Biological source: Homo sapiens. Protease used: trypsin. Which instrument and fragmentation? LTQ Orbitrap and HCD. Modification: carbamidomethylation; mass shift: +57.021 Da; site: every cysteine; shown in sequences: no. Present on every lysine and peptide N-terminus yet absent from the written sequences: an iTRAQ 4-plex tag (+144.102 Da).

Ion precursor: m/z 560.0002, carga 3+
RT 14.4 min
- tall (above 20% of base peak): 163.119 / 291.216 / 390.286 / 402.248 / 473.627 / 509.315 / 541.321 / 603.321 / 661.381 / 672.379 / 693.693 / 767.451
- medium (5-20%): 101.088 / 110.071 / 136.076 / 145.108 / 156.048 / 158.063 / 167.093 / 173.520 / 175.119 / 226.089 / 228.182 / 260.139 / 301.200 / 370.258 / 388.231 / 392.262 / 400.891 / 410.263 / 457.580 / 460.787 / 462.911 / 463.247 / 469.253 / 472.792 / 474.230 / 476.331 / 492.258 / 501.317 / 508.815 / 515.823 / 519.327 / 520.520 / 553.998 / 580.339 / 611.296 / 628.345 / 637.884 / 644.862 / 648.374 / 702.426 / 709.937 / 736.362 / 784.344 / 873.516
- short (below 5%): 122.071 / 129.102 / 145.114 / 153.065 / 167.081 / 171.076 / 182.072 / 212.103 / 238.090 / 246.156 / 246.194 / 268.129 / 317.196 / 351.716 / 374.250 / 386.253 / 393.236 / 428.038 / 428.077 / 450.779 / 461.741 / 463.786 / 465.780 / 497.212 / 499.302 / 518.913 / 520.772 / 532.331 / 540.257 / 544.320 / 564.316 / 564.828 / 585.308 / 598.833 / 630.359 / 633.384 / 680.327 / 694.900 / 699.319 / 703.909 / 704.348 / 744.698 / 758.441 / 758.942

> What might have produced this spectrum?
{"DKEPKEEVK": 0.99}

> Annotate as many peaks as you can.
260.139 (b_1); 291.216 (y_1); 390.286 (y_2); 460.787 (y_5^2); 473.627 (y_8^3); 499.302 (internal KEP); 501.317 (y_3-18); 509.315 (y_6^2); 515.823 (b_5^2); 519.327 (y_3); 532.331 (b_2); 553.998 (precursor-18^3); 564.828 (y_7-18^2); 580.339 (b_6^2); 628.345 (internal EPKE); 630.359 (y_4-18); 633.384 (a_3); 644.862 (b_7^2); 648.374 (y_4); 661.381 (b_3); 709.937 (y_8^2); 758.441 (b_4)